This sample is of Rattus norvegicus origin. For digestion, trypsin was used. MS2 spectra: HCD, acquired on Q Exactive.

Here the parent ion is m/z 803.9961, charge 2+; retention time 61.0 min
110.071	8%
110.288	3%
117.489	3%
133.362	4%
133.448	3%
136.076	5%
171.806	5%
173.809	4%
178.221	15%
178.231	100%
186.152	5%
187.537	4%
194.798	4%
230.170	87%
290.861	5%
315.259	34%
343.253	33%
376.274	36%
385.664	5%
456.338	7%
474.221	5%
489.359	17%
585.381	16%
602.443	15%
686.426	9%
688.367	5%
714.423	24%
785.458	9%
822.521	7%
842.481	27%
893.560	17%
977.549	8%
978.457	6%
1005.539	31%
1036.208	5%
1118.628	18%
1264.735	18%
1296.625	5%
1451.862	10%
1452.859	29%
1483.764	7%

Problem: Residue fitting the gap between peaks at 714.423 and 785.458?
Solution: With a residue mass of 71.037, alanine (A) matches the gap of 71.035.

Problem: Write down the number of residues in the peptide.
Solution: It has 10 residues.

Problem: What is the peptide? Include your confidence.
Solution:
1. [TMT6plex]-ILEEAGYLIK[TMT6plex] (0.99)

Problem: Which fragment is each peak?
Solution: Imm-Y = 136.076 | whole tag = 230.170 | a1 = 315.259 | b1 = 343.253 | y1 = 376.274 | b2 = 456.338 | y2 = 489.359 | b3 = 585.381 | y3 = 602.443 | a4 = 686.426 | b4 = 714.423 | b5 = 785.458 | y5 = 822.521 | b6 = 842.481 | y6 = 893.560 | a7 = 977.549 | b7 = 1005.539 | b8 = 1118.628 | y9 = 1264.735

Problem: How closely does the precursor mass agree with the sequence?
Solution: +1.8 ppm, based on a calculated m/z of 803.9946.

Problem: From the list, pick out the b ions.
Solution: b1, b2, b3, b4, b5, b6, b7 and b8.